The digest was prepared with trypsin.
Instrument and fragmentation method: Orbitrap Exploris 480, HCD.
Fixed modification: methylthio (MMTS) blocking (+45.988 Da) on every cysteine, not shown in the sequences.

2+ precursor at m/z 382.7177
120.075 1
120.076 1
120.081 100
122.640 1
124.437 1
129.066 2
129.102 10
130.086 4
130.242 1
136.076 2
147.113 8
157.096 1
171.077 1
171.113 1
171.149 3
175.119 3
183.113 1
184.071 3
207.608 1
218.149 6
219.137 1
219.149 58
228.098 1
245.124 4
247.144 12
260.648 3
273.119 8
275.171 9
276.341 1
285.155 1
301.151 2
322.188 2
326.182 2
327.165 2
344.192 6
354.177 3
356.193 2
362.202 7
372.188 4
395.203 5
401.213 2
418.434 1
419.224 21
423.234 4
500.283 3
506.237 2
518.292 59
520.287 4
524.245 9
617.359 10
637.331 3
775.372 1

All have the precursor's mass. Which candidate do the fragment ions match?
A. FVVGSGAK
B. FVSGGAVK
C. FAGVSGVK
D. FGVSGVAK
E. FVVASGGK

The answer is A. Count the b and y ions that match: 8 for A, 4 for B, 2 for C, 3 for D and 5 for E.

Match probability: 99%
Ion assignments: 120.081 F immonium, 129.066 int(GA), 129.102 y1-H2O, 130.086 y1-NH3, 147.113 y1, 157.096 int(VG), 218.149 y2, 219.149 a2, 247.144 b2, 273.119 int(GSGA), 275.171 y3, 301.151 int(VGSG), 344.192 y4-H2O, 362.202 y4, 401.213 y5-H2O, 419.224 y5, 500.283 y6-H2O, 518.292 y6, 617.359 y7